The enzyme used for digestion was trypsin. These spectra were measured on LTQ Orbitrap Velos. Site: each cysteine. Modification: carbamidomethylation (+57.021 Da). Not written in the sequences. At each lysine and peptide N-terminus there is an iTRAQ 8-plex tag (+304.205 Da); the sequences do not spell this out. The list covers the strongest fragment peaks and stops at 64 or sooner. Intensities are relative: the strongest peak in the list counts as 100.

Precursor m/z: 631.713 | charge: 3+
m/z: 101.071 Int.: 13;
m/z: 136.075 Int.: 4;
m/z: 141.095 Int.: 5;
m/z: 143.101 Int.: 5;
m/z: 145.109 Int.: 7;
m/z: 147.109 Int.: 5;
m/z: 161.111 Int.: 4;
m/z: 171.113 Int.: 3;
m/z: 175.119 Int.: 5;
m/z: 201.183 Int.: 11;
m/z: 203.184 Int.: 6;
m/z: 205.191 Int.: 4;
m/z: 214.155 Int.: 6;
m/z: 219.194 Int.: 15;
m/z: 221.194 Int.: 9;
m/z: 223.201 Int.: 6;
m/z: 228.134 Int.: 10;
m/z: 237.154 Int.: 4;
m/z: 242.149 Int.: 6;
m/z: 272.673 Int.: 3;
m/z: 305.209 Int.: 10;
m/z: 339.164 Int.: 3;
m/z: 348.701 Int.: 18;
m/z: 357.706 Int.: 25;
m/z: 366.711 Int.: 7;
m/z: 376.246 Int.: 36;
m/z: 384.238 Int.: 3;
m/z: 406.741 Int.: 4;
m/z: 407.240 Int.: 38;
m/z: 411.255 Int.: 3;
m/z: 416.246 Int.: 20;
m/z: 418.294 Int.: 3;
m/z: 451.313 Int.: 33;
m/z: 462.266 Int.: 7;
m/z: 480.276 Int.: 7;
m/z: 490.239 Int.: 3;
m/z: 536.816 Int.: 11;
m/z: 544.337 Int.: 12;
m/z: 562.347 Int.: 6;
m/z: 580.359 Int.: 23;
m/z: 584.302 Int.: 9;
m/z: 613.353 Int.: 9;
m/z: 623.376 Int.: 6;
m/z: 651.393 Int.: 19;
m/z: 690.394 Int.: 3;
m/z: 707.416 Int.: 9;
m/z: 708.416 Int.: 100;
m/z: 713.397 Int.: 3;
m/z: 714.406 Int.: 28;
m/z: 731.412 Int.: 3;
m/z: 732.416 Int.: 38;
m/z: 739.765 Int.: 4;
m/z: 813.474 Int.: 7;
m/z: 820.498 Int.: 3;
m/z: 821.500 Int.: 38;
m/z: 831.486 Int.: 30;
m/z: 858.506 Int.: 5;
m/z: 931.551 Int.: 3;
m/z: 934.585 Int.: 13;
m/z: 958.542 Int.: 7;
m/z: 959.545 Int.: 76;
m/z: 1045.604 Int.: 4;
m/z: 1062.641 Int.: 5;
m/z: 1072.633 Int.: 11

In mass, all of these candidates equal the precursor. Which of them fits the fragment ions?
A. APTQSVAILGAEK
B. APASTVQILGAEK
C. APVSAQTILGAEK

Best fit: B

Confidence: high
Peak identities: immonium Q at 101.07, internal-LG at 171.11, internal-QI-CO at 214.16, internal-VQ at 228.13, internal-QI at 242.15, tag ion at 305.21, b1 at 376.25, y5²⁺ at 411.26, y1 at 451.31, b3 at 544.34, y2-H2O at 562.35, y2 at 580.36, internal-PASTVQ at 584.30, b4-H2O at 613.35, y9-NH3²⁺ at 623.38, y3 at 651.39, y4 at 708.42, b5-H2O at 714.41, b5 at 732.42, b6-H2O at 813.47, y5 at 821.50, b6 at 831.49, a7 at 931.55, y6 at 934.59, b7 at 959.55, y7-NH3 at 1045.60, y7 at 1062.64, b8 at 1072.63